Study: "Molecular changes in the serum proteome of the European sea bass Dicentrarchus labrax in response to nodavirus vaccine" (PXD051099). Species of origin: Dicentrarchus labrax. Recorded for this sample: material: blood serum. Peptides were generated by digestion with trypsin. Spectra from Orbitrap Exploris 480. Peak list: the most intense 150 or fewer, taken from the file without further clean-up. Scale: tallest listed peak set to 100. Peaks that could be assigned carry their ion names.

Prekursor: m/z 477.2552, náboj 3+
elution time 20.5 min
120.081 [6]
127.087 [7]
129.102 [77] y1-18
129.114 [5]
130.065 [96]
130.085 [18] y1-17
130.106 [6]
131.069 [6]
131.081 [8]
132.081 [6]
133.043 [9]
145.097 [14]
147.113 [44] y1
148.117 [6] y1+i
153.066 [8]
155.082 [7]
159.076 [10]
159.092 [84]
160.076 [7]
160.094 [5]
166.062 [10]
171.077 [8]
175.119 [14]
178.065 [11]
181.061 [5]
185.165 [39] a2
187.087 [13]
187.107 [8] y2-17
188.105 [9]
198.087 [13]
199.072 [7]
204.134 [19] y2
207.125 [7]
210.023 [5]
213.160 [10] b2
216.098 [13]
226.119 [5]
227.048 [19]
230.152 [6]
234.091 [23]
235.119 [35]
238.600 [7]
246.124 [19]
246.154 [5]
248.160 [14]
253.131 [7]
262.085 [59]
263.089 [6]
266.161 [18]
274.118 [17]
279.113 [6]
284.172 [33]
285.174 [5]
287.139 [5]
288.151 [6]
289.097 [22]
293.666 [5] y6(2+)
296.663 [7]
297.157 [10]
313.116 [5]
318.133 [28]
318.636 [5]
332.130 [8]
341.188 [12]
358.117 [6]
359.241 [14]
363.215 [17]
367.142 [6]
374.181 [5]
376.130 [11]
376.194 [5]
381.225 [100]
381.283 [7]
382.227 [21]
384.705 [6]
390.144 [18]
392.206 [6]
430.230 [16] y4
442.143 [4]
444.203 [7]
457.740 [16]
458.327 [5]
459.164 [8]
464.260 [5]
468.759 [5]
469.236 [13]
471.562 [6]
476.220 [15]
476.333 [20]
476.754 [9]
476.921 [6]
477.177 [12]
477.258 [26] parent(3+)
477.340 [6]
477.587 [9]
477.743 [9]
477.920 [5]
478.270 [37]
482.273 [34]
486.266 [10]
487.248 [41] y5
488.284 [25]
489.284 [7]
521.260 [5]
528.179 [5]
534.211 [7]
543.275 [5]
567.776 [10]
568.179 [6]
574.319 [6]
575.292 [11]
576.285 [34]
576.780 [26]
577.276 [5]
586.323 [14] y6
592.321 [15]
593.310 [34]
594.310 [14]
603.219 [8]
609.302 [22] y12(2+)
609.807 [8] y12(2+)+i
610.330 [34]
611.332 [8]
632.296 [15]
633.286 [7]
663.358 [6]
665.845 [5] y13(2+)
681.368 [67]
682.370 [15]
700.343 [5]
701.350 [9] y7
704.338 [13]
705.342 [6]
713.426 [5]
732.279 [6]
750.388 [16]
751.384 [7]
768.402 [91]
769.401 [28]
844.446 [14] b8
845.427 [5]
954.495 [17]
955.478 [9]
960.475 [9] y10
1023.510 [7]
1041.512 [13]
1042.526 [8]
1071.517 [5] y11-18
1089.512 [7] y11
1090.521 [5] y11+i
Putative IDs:
1) VIKEGTTDVGPQ[Deamidated]GK 0.90
Formula: C61H104N16O23
Calculated mass: 1428.7460 Da
Organism: Dicentrarchus labrax